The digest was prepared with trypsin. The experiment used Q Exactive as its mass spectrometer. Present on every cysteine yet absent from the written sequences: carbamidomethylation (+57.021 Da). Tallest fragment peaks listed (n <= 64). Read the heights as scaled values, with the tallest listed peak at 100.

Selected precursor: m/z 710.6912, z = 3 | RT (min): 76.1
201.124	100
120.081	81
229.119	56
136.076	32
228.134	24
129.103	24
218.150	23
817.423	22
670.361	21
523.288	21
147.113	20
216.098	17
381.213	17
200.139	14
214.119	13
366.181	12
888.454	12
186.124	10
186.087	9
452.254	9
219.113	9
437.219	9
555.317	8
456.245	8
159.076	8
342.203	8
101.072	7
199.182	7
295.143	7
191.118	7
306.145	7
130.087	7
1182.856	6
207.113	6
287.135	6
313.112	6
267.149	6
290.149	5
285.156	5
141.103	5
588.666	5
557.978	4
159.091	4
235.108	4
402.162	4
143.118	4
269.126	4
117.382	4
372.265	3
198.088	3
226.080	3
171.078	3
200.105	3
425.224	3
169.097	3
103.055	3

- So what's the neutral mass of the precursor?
  Result 2129.052 Da; calc: (m/z − 1.00728) × 3.

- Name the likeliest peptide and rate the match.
  DLLNVANTDASQAFFAAYAK
P(correct): 0.99

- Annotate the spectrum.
  101.072 -> imm. Q | 120.081 -> imm. F | 129.103 -> y1-H2O | 130.087 -> y1-NH3 | 136.076 -> imm. Y | 147.113 -> y1 | 159.076 -> internal AS | 186.087 -> internal AN | 186.124 -> internal NV-CO | 191.118 -> internal AF-CO | 198.088 -> internal NT-H2O | 200.105 -> internal QA | 200.139 -> y2-H2O | 201.124 -> a2 | 207.113 -> internal AY-CO | 214.119 -> internal NV | 216.098 -> internal NT | 218.150 -> y2 | 219.113 -> internal AF | 228.134 -> internal LN | 229.119 -> b2 | 235.108 -> internal AY | 267.149 -> internal FF-CO | 269.126 -> internal ANT-H2O | 285.156 -> internal NVA | 287.135 -> internal ANT | 290.149 -> internal FAA | 295.143 -> internal FF | 306.145 -> internal AAY | 342.203 -> b3 | 366.181 -> internal AFF | 381.213 -> y3 | 402.162 -> internal ANTD | 437.219 -> internal AFFA | 452.254 -> y4 | 456.245 -> b4 | 523.288 -> y5 | 555.317 -> b5 | 670.361 -> y6 | 817.423 -> y7 | 888.454 -> y8

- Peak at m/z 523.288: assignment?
  The signal at m/z 523.288 is annotated y5: the last 5 residues (AAYAK), charge 1+.

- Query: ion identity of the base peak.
  Identity of m/z 201.124: a2 - the first 2 residues (DL), charge 1+, minus CO.

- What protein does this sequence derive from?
  PD-(D/E)XK nuclease family protein (FUT82_04025, A0AAE6IRX3, Treponema phagedenis), residues 514 to 533; number of other genes with the same peptide: 1.